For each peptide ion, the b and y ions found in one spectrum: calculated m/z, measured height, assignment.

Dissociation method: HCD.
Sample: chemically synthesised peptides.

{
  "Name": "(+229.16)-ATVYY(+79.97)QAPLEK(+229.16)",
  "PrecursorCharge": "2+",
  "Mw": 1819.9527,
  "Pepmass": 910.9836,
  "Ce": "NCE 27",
  "msms": [[301.207, 5400, "b1"], [376.276, 8700, "y1"], [402.255, 5600, "b2"], [501.323, 7997, "b3"], [505.318, 3100, "y2"], [618.402, 400, "y3"], [664.387, 2500, "b4"], [715.455, 9999, "y4"], [786.492, 2600, "y5"], [907.416, 1500, "b5"], [914.551, 1400, "y6"], [1035.475, 1500, "b6"], [1106.512, 3100, "b7"], [1157.581, 1000, "y7"], [1316.649, 400, "b9"], [1320.644, 1000, "y8"], [1419.712, 400, "y9"], [1445.692, 300, "b10"]]
}

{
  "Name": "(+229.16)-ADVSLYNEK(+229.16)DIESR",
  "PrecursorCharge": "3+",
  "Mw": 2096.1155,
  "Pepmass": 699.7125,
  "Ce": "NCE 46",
  "msms": [[175.119, 3899, "y1"], [262.151, 7299, "y2"], [301.207, 1800, "b1"], [391.194, 800, "y3"], [416.234, 9999, "b2"], [504.278, 4099, "y4"], [515.303, 3100, "b3"], [602.335, 5800, "b4"], [619.305, 600, "y5"], [715.419, 1999, "b5"], [797.430, 300, "b10 2+"], [878.482, 600, "b6"], [976.562, 100, "y6"], [992.525, 500, "b7"], [1121.568, 300, "b8"], [1219.648, 100, "y8"], [1382.711, 100, "y9"]]
}

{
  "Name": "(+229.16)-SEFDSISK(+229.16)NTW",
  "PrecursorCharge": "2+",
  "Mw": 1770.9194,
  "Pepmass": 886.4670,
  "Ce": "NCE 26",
  "msms": [[317.202, 800, "b1"], [446.245, 1899, "b2"], [593.313, 1200, "b3"], [676.877, 2700, "b8 2+"], [708.340, 9999, "b4"], [733.898, 4099, "b9 2+"], [777.446, 800, "y4"], [784.422, 8700, "b10 2+"], [795.372, 1000, "b5"], [864.478, 5497, "y5"], [908.456, 2099, "b6"], [977.562, 700, "y6"], [995.488, 800, "b7"], [1064.594, 8398, "y7"], [1179.621, 1200, "y8"], [1326.689, 1500, "y9"], [1455.732, 800, "y10"]]
}

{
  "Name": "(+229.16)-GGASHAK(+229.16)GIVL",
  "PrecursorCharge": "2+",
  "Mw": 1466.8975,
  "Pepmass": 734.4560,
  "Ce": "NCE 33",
  "msms": [[231.170, 100, "y2"], [287.192, 300, "b1"], [344.213, 200, "b2"], [415.250, 700, "b3"], [502.282, 700, "b4"], [534.322, 2900, "b7 2+"], [562.832, 2600, "b8 2+"], [591.364, 200, "y10 2+"], [619.375, 9599, "b9 2+"], [639.341, 900, "b5"], [668.909, 9999, "b10 2+"], [710.378, 800, "b6"], [758.534, 1000, "y5"], [829.571, 900, "y6"], [1053.662, 300, "y8"], [1181.720, 300, "y10"]]
}

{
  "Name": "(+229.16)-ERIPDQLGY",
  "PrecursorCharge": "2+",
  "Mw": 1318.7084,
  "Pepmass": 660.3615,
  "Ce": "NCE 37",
  "msms": [[182.081, 1000, "y1"], [239.103, 900, "y2"], [352.187, 100, "y3"], [359.213, 300, "b1"], [363.229, 100, "b4 2+"], [420.742, 9999, "b5 2+"], [484.772, 2800, "b6 2+"], [515.314, 900, "b2"], [541.314, 800, "b7 2+"], [569.825, 900, "b8 2+"], [628.398, 300, "b3"], [692.325, 300, "y6"], [725.451, 100, "b4"], [840.478, 1999, "b5"], [961.510, 300, "y8"], [968.536, 1100, "b6"], [1081.620, 100, "b7"], [1138.642, 100, "b8"]]
}

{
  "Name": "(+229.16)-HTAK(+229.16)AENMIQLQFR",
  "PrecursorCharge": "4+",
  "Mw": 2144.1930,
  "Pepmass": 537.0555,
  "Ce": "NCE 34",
  "msms": [[175.119, 700, "y1"], [234.642, 100, "b2 2+"], [270.161, 200, "b3 2+"], [299.529, 500, "b4 3+"], [322.187, 500, "y2"], [323.208, 600, "b5 3+"], [346.198, 100, "y5 2+"], [366.222, 1200, "b6 3+"], [367.229, 500, "b1"], [404.236, 6498, "b7 3+"], [447.917, 1300, "b8 3+"], [448.790, 900, "b4 2+"], [450.246, 1300, "y3"], [468.277, 100, "b2"], [484.308, 600, "b5 2+"], [528.297, 100, "b10 3+"], [548.829, 1800, "b6 2+"], [563.330, 2600, "y4"], [605.851, 9999, "b7 2+"], [671.371, 5600, "b8 2+"], [691.389, 5800, "y5"], [727.913, 800, "b9 2+"], [791.942, 300, "b10 2+"], [804.473, 1000, "y6"]]
}

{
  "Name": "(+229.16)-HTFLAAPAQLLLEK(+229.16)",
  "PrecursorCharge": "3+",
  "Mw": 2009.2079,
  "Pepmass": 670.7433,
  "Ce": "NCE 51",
  "msms": [[184.118, 300, "b1 2+"], [234.642, 1000, "b2 2+"], [308.176, 3401, "b3 2+"], [364.718, 3701, "b4 2+"], [367.229, 6498, "b1"], [376.276, 6601, "y1"], [400.237, 2300, "b5 2+"], [435.755, 500, "b6 2+"], [468.277, 7402, "b2"], [505.318, 5898, "y2"], [615.345, 9999, "b3"], [618.402, 4099, "y3"], [728.429, 7299, "b4"], [731.486, 1600, "y4"], [753.456, 100, "b12 2+"], [799.466, 6601, "b5"], [844.570, 300, "y5"], [870.503, 3100, "b6"], [967.556, 100, "b7"], [1038.593, 200, "b8"]]
}

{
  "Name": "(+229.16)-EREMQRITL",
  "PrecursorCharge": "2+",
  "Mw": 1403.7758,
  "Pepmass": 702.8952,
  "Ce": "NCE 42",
  "msms": [[132.102, 986, "y1"], [233.150, 3942, "y2"], [359.213, 3662, "b1"], [388.202, 1267, "b4 2+"], [452.231, 1267, "b5 2+"], [515.314, 1971, "b2"], [523.792, 3520, "y8 2+"], [530.282, 9999, "b6 2+"], [586.824, 1409, "b7 2+"], [630.393, 704, "y5"], [637.348, 3520, "b8 2+"], [644.357, 1267, "b3"], [761.434, 2534, "y6"], [775.397, 1549, "b4"], [890.476, 1831, "y7"], [903.456, 3239, "b5"]]
}

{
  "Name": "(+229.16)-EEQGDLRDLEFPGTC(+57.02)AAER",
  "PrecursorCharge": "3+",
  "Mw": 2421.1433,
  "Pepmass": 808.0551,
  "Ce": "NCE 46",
  "msms": [[175.119, 9999, "y1"], [304.162, 1000, "y2"], [359.213, 5000, "b1"], [375.199, 1300, "y3"], [446.236, 1400, "y4"], [488.255, 3701, "b2"], [529.277, 400, "b7 2+"], [586.791, 1999, "b8 2+"], [606.266, 1200, "y5"], [616.314, 2500, "b3"], [643.333, 400, "b9 2+"], [673.335, 1500, "b4"], [707.314, 600, "y6"], [707.854, 2500, "b10 2+"], [764.336, 2099, "y7"], [781.388, 800, "b11 2+"], [788.362, 9599, "b5"], [817.901, 800, "y14 2+"], [858.426, 400, "b13 2+"], [861.388, 3899, "y8"], [901.446, 900, "b6"], [1008.457, 1600, "y9"], [1137.499, 600, "y10"], [1250.583, 800, "y11"]]
}